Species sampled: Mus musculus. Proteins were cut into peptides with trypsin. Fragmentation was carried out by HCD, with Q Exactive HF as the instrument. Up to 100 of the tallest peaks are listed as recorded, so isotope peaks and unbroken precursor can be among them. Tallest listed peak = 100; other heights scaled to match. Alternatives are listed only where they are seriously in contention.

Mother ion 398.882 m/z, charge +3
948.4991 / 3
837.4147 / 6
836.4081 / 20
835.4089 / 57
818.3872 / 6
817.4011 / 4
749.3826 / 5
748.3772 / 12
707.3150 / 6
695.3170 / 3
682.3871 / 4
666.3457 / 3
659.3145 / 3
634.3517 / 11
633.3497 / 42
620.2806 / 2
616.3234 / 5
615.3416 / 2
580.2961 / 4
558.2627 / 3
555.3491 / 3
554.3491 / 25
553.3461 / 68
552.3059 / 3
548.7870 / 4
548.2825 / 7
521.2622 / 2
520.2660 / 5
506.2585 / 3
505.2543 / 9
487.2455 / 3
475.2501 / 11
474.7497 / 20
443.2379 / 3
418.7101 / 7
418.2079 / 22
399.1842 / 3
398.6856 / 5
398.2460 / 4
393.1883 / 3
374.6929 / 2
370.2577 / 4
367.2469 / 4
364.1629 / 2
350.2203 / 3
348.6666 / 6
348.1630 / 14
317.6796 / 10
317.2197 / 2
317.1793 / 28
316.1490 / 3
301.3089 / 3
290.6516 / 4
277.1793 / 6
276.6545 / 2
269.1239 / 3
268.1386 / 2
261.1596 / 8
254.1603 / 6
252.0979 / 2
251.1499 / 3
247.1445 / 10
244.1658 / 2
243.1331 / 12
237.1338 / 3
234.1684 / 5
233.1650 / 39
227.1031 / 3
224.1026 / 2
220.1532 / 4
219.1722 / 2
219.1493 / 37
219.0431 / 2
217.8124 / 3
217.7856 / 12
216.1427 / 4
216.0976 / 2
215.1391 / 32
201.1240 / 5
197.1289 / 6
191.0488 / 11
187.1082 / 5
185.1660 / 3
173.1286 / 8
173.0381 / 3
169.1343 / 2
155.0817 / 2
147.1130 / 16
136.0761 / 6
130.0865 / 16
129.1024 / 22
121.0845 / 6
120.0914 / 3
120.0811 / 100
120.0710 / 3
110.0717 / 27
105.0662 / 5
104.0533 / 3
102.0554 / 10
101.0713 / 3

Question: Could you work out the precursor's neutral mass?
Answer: 1193.624 Da, obtained as 3 × (m/z − 1.00728).

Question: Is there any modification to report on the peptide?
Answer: Nope.

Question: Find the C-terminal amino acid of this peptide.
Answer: Lysine, symbol K.

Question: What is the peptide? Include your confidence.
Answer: VFISDIRNCK
Confidence: 0.99

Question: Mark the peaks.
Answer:
- immonium F, 120.0811
- immonium F isotope, 121.0845
- y1-H2O, 129.1024
- y1-NH3, 130.0865
- y1, 147.1130
- int. IS-CO, 173.1286
- int. IS, 201.1240
- a2, 219.1493
- a2 isotope, 220.1532
- int. FI-CO, 233.1650
- int. FI-CO isotope, 234.1684
- b2, 247.1445
- int. FI, 261.1596
- int. ISD, 316.1490
- y5^2+, 317.1793
- y5^2+ isotope, 317.6796
- y3, 364.1629
- y6^2+, 374.6929
- y7^2+, 418.2079
- y7^2+ isotope, 418.7101
- y8^2+, 474.7497
- y8^2+ isotope, 475.2501
- int. IRNC, 487.2455
- y4, 520.2660
- y9^2+, 548.2825
- y9^2+ isotope, 548.7870
- y5-NH3, 616.3234
- y5, 633.3497
- y5 isotope, 634.3517
- y6, 748.3772
- y6 isotope, 749.3826
- y7-H2O, 817.4011
- y7-NH3, 818.3872
- y7, 835.4089
- y7 isotope, 836.4081
- y7 2nd isotope, 837.4147
- y8, 948.4991

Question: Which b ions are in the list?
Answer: b2.

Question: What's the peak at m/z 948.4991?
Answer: At m/z 948.4991: y8, corresponding to the last 8 residues (ISDIRNCK), charge 1+.

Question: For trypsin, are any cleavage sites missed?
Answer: After R7; 1 in total.

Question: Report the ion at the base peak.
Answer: What appears at m/z 120.0811 is immonium F, namely the immonium ion of phenylalanine.